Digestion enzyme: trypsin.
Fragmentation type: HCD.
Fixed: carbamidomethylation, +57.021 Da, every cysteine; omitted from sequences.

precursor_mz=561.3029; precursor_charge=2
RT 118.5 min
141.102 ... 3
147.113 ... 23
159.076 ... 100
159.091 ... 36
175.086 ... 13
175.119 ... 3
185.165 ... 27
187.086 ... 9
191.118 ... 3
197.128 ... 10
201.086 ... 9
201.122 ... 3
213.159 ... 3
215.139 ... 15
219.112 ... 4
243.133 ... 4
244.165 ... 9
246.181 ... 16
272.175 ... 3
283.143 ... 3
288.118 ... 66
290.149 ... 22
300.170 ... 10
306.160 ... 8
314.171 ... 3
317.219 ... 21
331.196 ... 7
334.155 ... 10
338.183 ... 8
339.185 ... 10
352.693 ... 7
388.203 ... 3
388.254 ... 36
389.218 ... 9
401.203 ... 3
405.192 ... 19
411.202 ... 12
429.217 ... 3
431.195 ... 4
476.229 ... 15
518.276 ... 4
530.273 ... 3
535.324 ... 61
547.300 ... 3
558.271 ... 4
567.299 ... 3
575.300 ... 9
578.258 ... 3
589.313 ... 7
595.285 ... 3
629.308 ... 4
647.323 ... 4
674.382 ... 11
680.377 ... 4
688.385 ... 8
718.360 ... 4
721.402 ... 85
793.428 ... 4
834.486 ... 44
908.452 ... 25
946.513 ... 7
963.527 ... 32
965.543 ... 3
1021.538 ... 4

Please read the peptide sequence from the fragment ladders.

From precursor m/z 561.3029 and charge 2+, the neutral mass comes to 1120.591 Da.

The y series is read from the C-terminus and starts from water plus a proton (19.018):
y1 147.113: +128.095 = K
y2 246.181: +99.068 = V
y3 317.219: +71.038 = A
y4 388.254: +71.035 = A
y5 535.324: +147.070 = F
y6 721.402: +186.078 = W
y7 834.486: +113.084 = L/I
y8 963.527: +129.041 = E
The whole peptide (MH+) lies 158.07 above the last y ion, matching a gap that fits A + S, or G + T (order open)

The b ions, taken from the N-terminus, build up from a proton (1.007):
b2 159.076: +158.069 = a gap that fits A + S, or G + T (order open)
b3 288.118: +129.042 = E
b4 401.203: +113.085 = L/I

Together the steps give <158.069>ELWFAAVK, with each open stretch written as its mass. L is written for L/I.

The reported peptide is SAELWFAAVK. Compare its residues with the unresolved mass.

SA accounts for the 158.069 gap (calc. 158.069).
The whole peptide comes to 1120.592 Da, against 1120.591 measured.

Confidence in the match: near certain
Annotation:
ion	m/z
y_1	147.113
y_2	246.181
y_3	317.219
y_4	388.254
y_5	535.324
y_6	721.402
y_7	834.486
y_8	963.527
b_2	159.076
b_3	288.118
b_4	401.203
y_6-NH3^2+	352.693
internal FA-CO	191.118
internal AE	201.086
internal EL-CO	215.139
internal FA	219.112
internal EL	243.133
internal LW-CO	272.175
internal FAA	290.149
internal LW	300.170
internal WF-CO	306.160
internal AEL	314.171
internal WF	334.155
internal FAAV	389.218
internal WFA	405.192
internal WFAA	476.229
internal LWFA	518.276
imm(W)	159.091